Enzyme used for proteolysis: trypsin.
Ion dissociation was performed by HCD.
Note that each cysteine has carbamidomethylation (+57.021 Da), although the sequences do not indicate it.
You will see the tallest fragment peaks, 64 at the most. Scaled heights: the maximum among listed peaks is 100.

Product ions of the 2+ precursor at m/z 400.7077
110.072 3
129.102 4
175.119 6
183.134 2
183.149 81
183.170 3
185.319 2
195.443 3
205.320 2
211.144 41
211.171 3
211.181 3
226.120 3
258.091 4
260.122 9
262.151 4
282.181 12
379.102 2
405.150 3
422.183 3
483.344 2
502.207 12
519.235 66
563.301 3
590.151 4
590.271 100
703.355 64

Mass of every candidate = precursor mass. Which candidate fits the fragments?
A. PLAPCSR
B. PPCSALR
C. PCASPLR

A: PLAPCSR. Matched b and y ion counts: 9 for A, 2 for B and 3 for C.

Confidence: 0.99
Fragment annotation: 175.119 y1; 262.151 y2; 422.183 y3; 519.235 y4; 260.122 y4++; 590.271 y5; 703.355 y6; 211.144 b2; 282.181 b3; 502.207 y4-NH3; 183.149 a2; 258.091 int. PC